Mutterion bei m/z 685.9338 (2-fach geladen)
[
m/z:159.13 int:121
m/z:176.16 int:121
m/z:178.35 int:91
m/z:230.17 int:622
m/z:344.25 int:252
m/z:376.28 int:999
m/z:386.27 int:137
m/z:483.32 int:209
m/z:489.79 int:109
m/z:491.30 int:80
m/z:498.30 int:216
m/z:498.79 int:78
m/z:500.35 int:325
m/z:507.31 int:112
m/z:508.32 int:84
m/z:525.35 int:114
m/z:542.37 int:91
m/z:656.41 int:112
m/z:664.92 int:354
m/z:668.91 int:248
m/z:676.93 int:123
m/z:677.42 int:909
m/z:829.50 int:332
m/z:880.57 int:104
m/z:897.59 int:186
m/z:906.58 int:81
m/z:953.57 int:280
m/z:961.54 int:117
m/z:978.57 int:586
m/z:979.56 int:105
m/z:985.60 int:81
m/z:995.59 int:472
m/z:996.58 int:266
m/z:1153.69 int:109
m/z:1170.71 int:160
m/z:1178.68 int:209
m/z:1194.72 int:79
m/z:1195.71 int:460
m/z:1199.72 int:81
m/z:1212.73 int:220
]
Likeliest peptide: [TMT6plex]-RRPQLDK[TMT6plex]
Est. probability: 0.45
Also possible: [TMT6plex]-RRPQIDK[TMT6plex] 0.45
Leucine and isoleucine cannot be told apart here.
Ions assigned, taking the likeliest candidate:
- y1, 376.28
- y2, 491.30
- y5, 829.50
- y6, 985.60
- b1, 386.27
- b2, 542.37
- b5, 880.57
- b6, 995.59
- b6²⁺, 498.30
- b2-NH3, 525.35
- b6-NH3, 978.57
- b6-NH3²⁺, 489.79
- prec-H2O²⁺, 676.93
- prec-NH3²⁺, 677.42
- cleaved tag, 230.17

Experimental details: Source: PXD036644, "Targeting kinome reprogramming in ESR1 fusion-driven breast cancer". The study covers Homo sapiens and Mus musculus. Digestion was done with trypsin. These are HCD spectra acquired on LTQ Orbitrap.